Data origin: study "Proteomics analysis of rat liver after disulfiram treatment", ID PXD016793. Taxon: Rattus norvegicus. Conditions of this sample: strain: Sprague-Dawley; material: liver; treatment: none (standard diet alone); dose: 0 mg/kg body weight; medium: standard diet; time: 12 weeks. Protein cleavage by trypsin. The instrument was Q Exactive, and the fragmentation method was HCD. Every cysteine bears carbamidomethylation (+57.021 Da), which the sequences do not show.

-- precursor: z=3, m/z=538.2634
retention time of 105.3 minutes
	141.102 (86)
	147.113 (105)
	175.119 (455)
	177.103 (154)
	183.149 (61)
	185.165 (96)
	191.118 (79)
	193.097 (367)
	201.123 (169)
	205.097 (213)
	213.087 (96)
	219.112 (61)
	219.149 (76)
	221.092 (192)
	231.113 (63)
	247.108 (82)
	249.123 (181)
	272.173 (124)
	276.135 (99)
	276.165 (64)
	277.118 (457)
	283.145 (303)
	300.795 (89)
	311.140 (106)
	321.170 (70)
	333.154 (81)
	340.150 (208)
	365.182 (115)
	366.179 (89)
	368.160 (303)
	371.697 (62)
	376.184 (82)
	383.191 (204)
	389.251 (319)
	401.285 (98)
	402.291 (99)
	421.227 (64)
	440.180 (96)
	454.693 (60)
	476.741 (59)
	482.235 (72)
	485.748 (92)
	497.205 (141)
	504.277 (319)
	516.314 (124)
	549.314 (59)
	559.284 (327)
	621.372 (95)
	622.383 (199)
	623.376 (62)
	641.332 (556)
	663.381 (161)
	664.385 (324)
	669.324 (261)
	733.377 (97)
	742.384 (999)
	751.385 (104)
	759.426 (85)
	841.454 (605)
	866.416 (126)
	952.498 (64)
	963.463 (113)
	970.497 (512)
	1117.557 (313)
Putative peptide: GAFGYFEVTHDITR
Assignment confidence: firm, 98%
Modifications: none; Chemical formula: C74H105N19O22; Calculated mass: 1611.7682 Da; Matched intensity: 72%; Residues whose order the peaks leave open: G1-F3
Ion assignments: [(175.119, "y(1)"), (177.103, "FG-CO internal"), (191.118, "AF-CO internal"), (193.097, "GY-CO internal"), (201.123, "VT internal"), (205.097, "FG internal"), (219.112, "AF internal"), (221.092, "GY internal"), (249.123, "FE-CO internal"), (276.135, "b(3)"), (276.165, "y(2)"), (277.118, "FE internal"), (283.145, "YF-CO internal"), (311.140, "YF internal"), (321.170, "y(5)^2"), (333.154, "b(4)"), (366.179, "HDI internal"), (368.160, "FGY internal"), (371.697, "y(6)^2"), (376.184, "FEV internal"), (389.251, "y(3)"), (421.227, "y(7)^2"), (440.180, "YFE internal"), (476.741, "y(8)-H2O^2"), (485.748, "y(8)^2"), (497.205, "GYFE internal"), (504.277, "y(4)"), (559.284, "y(9)^2"), (641.332, "y(5)"), (669.324, "b(12)^2"), (742.384, "y(6)"), (841.454, "y(7)"), (952.498, "y(8)-H2O"), (970.497, "y(8)"), (1117.557, "y(9)")]